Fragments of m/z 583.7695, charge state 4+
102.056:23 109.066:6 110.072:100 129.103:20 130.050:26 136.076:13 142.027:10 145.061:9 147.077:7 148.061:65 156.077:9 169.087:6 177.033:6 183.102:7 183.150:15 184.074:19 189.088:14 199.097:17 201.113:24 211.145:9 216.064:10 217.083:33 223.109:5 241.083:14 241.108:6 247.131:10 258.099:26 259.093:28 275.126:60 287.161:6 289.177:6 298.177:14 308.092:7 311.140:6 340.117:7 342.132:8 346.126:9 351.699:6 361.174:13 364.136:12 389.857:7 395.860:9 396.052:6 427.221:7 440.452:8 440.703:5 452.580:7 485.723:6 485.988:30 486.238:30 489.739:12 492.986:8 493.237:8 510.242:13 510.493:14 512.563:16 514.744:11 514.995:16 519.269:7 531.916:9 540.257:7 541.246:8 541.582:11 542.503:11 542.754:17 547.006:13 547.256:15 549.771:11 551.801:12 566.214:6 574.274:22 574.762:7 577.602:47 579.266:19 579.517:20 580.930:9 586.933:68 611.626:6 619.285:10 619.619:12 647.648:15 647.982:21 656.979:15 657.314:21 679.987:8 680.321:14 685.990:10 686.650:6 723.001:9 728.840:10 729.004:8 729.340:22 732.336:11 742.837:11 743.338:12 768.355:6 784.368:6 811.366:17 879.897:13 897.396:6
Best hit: HHHGRSGSNKSSYEGHPLSEE [0.99]
Molecular formula: C96H142N34O35 | Precursor error: +4.8 ppm | Cleavages seen: 13 of 20 | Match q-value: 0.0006 | Observed mass: 2331.049 Da
What each peak is: 102.056 is imm E | 110.072 is imm H | 130.050 is y1-H2O | 136.076 is imm Y | 148.061 is y1 | 247.131 is a2 | 259.093 is y2-H2O | 275.126 is b2 | 298.177 is int PLS | 346.126 is y3-H2O | 364.136 is y3 | 395.860 is b11³⁺ | 427.221 is int PLSE | 485.723 is b9²⁺ | 541.246 is b15³⁺ | 541.582 is b15³⁺ isotope | 549.771 is b10²⁺ | 574.274 is y5 | 579.266 is p-H2O⁴⁺ | 579.517 is p-NH3⁴⁺ | 586.933 is b16³⁺ | 619.285 is b17³⁺ | 619.619 is b17³⁺ isotope | 656.979 is b18³⁺ | 657.314 is b18³⁺ isotope | 685.990 is b19³⁺ | 686.650 is y19³⁺ | 729.004 is b20³⁺ | 732.336 is y20³⁺ | 768.355 is y7 | 811.366 is b15²⁺ | 879.897 is b16²⁺ | 897.396 is y8

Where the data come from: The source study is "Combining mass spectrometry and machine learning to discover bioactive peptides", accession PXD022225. Sample origin: Mus musculus. Sample details: material: brain; strain: C57BL/KS; genotype: Lepr db/+; health: lean control; time: age 15 weeks. The peptides were measured without protease digestion. Note that fragmentation was by HCD.